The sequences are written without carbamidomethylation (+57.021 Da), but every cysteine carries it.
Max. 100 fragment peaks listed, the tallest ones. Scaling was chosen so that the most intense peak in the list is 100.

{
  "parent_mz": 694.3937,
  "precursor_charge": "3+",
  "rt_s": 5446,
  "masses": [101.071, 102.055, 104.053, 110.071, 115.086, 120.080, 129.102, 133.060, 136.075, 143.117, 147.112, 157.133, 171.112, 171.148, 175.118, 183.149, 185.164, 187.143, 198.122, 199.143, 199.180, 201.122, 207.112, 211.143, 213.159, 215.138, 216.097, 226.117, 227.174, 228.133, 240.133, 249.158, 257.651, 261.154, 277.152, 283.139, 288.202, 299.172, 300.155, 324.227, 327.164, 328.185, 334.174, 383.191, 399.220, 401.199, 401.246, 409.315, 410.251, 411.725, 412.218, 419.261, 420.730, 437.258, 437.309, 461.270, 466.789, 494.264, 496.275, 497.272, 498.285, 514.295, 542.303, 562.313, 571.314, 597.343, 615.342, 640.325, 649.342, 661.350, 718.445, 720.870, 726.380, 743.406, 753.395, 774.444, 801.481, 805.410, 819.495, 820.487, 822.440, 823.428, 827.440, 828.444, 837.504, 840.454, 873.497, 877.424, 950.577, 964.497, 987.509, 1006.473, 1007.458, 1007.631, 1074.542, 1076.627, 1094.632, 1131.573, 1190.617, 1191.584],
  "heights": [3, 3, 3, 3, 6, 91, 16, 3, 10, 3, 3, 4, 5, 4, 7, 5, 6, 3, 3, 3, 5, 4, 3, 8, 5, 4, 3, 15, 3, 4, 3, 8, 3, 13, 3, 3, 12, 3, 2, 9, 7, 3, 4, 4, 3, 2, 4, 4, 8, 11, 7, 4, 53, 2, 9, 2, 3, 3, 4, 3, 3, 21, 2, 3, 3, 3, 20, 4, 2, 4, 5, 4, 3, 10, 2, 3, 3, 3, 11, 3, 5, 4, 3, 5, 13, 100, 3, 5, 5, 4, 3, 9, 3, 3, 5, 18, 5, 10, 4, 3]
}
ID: LPILPTTTIGSFPQTPELR (confidence 99%)
Chemical formula: C96H157N23O28
Calculated mass: 2080.1568 Da
Precursor error: +1.2 ppm
Matched intensity: 69%
Observed mass: 2080.159 Da
Peak identities:
imm Q	101.071
imm E	102.055
imm F	120.080
IG-CO internal	143.117
IG internal	171.112
y1	175.118
a2	183.149
TI-CO internal	187.143
PQ-CO internal	198.122
IL-CO internal	199.180
b2	211.143
TI internal	215.138
PQ internal	226.117
IL internal	227.174
y4 2+	257.651
y2	288.202
y5-H2O 2+	299.172
PTT internal	300.155
b3	324.227
PQT internal	327.164
PTTT internal	401.199
a4	409.315
y7-H2O 2+	411.725
y7-NH3 2+	412.218
y7 2+	420.730
b4	437.309
y8 2+	494.264
y4-NH3	497.272
y4	514.295
y5	615.342
b7-H2O	718.445
y6-NH3	726.380
y6	743.406
b8-H2O	819.495
y7-H2O	822.440
y7-NH3	823.428
b8	837.504
y7	840.454
b9	950.577
y9	1074.542
b11-H2O	1076.627
b11	1094.632
y10	1131.573

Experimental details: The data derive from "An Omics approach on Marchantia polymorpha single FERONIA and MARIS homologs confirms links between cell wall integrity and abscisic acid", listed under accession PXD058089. Species sampled: Marchantia polymorpha. Sample details: run type: fraction series; material: thallus with rhizoids; pooled conditions: Tak-1, Tak-2, Mpfer-1, Mpmri-1; extract: strong cation exchange fractionation; fraction: SCX fraction 8. Protein cleavage by trypsin. Spectra were acquired by HCD fragmentation; the instrument was Q Exactive Plus.